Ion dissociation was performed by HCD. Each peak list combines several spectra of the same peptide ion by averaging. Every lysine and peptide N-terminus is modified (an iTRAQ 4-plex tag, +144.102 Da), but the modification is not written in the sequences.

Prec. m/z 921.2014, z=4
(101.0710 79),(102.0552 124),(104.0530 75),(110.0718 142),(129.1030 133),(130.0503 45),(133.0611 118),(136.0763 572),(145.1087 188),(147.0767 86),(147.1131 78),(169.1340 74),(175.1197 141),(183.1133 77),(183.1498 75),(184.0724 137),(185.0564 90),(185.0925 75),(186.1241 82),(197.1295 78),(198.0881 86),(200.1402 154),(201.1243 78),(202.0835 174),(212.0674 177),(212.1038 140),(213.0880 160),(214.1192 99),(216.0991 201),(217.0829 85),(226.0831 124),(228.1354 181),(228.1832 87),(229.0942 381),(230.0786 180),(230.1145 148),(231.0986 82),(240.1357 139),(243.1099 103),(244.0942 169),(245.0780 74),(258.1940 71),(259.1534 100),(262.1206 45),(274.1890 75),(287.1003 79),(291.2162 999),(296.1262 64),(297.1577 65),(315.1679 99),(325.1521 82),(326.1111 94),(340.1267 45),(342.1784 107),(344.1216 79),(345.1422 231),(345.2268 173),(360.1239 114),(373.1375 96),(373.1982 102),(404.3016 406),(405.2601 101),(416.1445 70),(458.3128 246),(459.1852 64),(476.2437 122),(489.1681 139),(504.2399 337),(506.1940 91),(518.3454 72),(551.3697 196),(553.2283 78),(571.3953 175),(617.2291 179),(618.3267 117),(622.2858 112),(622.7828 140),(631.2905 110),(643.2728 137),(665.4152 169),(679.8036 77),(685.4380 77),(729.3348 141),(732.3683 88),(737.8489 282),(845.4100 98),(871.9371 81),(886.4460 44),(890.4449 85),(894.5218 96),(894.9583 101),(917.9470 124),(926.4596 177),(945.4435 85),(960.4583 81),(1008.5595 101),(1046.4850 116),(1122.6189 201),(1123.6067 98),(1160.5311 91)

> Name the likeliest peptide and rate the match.
NNMINNNSNTNVVGTVPM(+15.99)DEQINNTQNFIK
Reliability: 99%
Close rivals: n/a

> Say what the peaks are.
- y1, 291.22
- y2, 404.30
- b3, 504.24
- y8, 1122.62
- y3, 551.37
- tag ion, 145.11
- internal-PM(+15.99)DEQ, 617.23
- y14++, 926.46
- y4, 665.42
- internal-PM(+15.99)DE, 489.17
- y14-NH3++, 917.95
- imm. E, 102.06
- a3, 476.24
- b8, 1046.49
- internal-PM(+15.99)D, 360.12
- internal-INN, 342.18
- b2, 373.20
- y7, 1008.56
- b1, 259.15
- internal-TNV, 315.17
- b6, 845.41
- y8 iso1, 1123.61
- internal-DEQ, 373.14
- y6, 894.52
- b9, 1160.53
- imm. Q, 101.07
- y1-NH3, 274.19
- imm. M, 104.05
- internal-TNV-H2O, 297.16

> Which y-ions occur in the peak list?
y1, y2, y3, y4, y6, y7, y8 and y14.

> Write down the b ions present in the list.
b1, b2, b3, b6, b8 and b9.

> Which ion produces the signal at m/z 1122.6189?
Identity of m/z 1122.6189: y8 - the last 8 residues (NNTQNFIK), charge 1+.